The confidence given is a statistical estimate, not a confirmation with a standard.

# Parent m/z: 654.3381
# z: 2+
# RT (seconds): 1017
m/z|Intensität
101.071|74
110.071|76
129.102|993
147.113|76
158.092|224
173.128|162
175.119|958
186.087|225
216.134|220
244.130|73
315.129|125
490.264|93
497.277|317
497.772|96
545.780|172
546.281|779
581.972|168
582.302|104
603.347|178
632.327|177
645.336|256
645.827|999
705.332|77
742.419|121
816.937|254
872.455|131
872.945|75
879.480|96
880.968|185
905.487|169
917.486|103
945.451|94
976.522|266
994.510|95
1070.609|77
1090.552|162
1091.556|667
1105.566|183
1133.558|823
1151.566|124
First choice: NAEAYRIVTDR
Certainty: 99%
Other contenders: none found
Mods: none
Molecular formula: C55H90N18O19
Calculated mass: 1306.6630 Da
Matched intensity: 50%
Cleavages seen: 6 of 10
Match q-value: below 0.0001
From protein: Dihydrolipoyl dehydrogenase (Amuc_1689, B2UM63)
Location: 54-64
Residues whose order the peaks leave open: N1-A2, A4-R6, T9-D10
Peak labels: 158.092 is a2 | 175.119 is y1 | 186.087 is b2 | 315.129 is b3 | 490.264 is y4 | 497.277 is y8 2+ | 603.347 is y5 | 645.336 is precursor-H2O 2+ | 645.827 is precursor-NH3 2+ | 705.332 is b6 | 742.419 is y6-NH3 | 905.487 is y7-NH3 | 917.486 is b8 | 976.522 is y8-NH3 | 1105.566 is y9-NH3 | 1133.558 is b10

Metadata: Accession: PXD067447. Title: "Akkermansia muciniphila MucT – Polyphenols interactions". The biological material was derived from Akkermansia muciniphila ATCC BAA-835. The sample: strain: MucT (ATCC BAA-835); material: cells; medium: basal medium; treatment: vehicle control; time: 21 h. Proteins were proteolysed with trypsin. Precursors were fragmented using HCD; instrument: Orbitrap Exploris 480.